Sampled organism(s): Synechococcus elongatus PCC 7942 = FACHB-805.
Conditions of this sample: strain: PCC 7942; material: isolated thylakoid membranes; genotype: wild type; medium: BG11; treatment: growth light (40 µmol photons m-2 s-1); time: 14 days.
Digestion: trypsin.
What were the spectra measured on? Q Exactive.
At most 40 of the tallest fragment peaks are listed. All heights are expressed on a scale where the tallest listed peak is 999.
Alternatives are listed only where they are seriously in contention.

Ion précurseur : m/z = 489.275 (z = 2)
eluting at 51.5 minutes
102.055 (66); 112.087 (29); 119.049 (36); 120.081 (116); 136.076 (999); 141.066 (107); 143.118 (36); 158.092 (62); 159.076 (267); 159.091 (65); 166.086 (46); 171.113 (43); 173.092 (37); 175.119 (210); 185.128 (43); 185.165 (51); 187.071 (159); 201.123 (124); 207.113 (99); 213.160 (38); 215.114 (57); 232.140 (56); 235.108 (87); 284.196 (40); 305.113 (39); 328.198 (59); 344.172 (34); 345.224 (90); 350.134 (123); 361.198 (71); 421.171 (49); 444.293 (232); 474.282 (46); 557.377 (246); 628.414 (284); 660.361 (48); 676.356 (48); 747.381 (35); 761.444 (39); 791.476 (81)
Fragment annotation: immonium R-NH3 112.087, immonium Y 136.076, int LG-CO 143.118, y1-NH3 158.092, a2 159.076, int LG 171.113, y1 175.119, int AI 185.128, int IV-CO 185.165, b2 187.071, int AY-CO 207.113, int IV 213.160, y2-NH3 215.114, y2 232.140, int AY 235.108, int AIV 284.196, y3-NH3 328.198, y3 345.224, b3 350.134, b4 421.171, y4 444.293, y5 557.377, y6 628.414, y7 791.476
Proposed peptide: DAYAIVLGR 99%
Modified residues: none
Elemental formula: C44H72N12O13
Calculated monoisotopic mass: 976.5342 Da
Bonds covered: 7 of 8
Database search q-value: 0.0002
Taxon: Synechococcus elongatus
Order not fixed by the main ion series: D1-A2